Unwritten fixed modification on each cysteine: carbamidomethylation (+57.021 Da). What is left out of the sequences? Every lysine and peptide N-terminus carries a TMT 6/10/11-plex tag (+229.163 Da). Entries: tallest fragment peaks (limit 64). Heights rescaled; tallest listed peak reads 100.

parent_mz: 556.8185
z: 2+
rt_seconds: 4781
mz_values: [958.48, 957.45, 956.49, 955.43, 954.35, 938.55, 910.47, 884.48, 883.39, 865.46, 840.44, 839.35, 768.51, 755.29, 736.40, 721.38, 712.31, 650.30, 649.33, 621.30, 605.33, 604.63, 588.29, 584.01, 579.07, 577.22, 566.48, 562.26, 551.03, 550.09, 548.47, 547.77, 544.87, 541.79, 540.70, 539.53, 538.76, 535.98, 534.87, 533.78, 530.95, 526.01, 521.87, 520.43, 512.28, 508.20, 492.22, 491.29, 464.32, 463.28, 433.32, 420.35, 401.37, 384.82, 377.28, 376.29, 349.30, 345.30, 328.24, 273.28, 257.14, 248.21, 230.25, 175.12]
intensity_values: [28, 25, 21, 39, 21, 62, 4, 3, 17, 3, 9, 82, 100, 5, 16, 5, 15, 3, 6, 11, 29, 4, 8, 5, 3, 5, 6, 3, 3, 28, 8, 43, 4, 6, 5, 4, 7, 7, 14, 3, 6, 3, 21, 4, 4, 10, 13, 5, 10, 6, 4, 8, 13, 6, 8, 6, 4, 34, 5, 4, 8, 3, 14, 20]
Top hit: DFIYAVR
How sure: 0.99
Mods: only the fixed ones
Elemental formula: C50[13C]4H82N11[15N]O13
Calculated mass: 1111.6229 Da
Precursor error: -0.4 ppm
Explained intensity: 50%
Cleavages seen: 5 of 6
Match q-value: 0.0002
From protein: Amidophosphoribosyltransferase (Ppat, Q8CIH9)
Neutral mass: 1111.622 Da
Marked peaks: y(1) = 175.12 | y(2)-NH3 = 257.14 | y(3)-NH3 = 328.24 | y(3) or b(1) = 345.30 | a(2) = 464.32 | y(4)-NH3 = 491.29 | b(2) = 492.22 | y(4) = 508.20 | precursor-H2O(2+) = 547.77 | a(3) = 577.22 | b(3) = 605.33 | y(5) = 621.30 | y(6) = 768.51 | b(5) = 839.35 | b(5) iso1 = 840.44 | b(6) = 938.55

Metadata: The analysed material came from Mus musculus. The digesting enzyme was trypsin. Ions fragmented via CID. Fragment masses are of low resolution, good to about 0.5 m/z.